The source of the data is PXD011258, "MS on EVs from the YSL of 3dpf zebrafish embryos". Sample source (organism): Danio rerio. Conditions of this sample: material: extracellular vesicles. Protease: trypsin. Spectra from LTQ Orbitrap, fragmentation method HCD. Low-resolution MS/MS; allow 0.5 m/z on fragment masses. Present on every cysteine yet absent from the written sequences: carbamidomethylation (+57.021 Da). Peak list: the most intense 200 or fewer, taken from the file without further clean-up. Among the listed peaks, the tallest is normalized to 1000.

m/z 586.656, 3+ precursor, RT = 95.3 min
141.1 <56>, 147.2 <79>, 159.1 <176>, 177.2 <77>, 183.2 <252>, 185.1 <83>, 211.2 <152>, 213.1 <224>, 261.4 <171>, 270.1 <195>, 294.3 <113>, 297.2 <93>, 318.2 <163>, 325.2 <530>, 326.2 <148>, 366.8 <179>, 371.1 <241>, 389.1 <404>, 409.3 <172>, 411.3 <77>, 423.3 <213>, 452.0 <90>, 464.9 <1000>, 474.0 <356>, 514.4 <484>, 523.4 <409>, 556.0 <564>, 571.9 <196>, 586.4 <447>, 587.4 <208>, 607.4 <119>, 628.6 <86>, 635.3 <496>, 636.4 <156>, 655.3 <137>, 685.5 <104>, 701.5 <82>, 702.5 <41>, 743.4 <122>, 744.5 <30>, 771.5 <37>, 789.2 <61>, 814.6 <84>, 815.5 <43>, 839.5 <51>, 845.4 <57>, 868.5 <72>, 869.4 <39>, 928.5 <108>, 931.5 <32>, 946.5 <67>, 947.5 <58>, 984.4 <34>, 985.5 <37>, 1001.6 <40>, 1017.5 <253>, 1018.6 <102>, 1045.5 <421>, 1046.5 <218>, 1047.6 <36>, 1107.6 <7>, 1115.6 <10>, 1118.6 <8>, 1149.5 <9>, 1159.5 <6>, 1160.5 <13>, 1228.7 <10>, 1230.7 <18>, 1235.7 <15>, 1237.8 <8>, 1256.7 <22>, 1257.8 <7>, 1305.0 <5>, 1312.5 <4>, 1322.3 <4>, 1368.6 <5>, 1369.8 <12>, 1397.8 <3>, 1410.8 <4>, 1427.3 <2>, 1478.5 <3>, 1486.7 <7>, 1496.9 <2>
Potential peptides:
1. RDIHLPITVPINPDGT 0.99
Modifications: none | Backbone bonds with an ion: 9 of 15 | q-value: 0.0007 | Source protein: Vitellogenin 5 precursor (vtg5, A0A8M1N6R0) | Location: 1325-1340 | Protein's organism: Danio rerio | Observed mass: 1756.946 Da | Specificity: one end was not made by the enzyme
Peak identities: {"177.2": "y2 +GT", "389.1": "y4 +PD", "635.3": "b5", "318.2": "b5++", "366.8": "b6++ +P", "845.4": "b7 +I", "423.3": "b7++", "946.5": "b8 +T", "474.0": "b8++", "1045.5": "b9 +V", "523.4": "b9++", "571.9": "b10++ +P", "628.6": "b11++ +I", "1369.8": "b12 +N", "685.5": "b12++", "159.1": "y2-H2O", "371.1": "y4-H2O", "928.5": "b8-H2O", "464.9": "b8-H2O++", "514.4": "b9-H2O++", "607.4": "a5", "636.4": "b5 M+1", "1046.5": "b9 M+1"}